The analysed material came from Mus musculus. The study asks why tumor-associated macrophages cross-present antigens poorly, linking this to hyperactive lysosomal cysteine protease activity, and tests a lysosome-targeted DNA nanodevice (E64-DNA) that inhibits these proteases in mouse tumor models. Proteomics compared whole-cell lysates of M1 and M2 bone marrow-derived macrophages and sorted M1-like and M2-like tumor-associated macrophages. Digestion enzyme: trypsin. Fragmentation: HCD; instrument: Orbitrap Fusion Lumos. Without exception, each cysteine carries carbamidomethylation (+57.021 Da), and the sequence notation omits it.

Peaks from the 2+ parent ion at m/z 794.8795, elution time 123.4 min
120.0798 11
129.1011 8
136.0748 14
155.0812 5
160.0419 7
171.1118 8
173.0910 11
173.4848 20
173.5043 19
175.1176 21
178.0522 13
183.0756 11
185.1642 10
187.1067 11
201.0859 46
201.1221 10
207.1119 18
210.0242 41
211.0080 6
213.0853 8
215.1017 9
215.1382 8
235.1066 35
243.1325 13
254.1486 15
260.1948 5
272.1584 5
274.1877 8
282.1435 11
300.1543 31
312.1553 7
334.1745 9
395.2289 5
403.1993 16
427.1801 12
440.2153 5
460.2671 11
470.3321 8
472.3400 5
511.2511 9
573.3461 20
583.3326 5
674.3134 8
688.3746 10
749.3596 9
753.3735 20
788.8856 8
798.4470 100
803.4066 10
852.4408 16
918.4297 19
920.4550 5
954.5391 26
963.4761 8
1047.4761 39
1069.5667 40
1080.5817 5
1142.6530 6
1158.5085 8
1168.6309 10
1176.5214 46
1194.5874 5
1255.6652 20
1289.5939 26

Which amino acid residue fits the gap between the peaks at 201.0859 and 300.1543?
The gap is 99.0684, which matches valine (V), residue mass 99.0684.

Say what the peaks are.
y1 +R at 175.1176, y2 +V at 274.1877, y3 +W at 460.2671, y4 +L at 573.3461, y5 +D at 688.3746, y6 +D at 803.4066, y7 +D at 918.4297, y8 +E at 1047.4761, y9 +E at 1176.5214, y10 +L at 1289.5939, b2 +EA at 201.0859, b3 +V at 300.1543, y9-H2O at 1158.5085, b2-H2O at 183.0756, b3-H2O at 282.1435, b4-H2O at 395.2289, a2 at 173.0910, a3 at 272.1584

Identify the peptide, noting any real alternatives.
EAVLEEDDDLWVR (confidence 0.99)
Probably mixed in: AYVSVDGVPQGILDR (2+, m/z 794.92): b2 at 235.1066, b3 at 334.1745, y7 at 798.4470, y9 at 954.5391, y10 at 1069.5667, y11 at 1168.6309, y12 at 1255.6652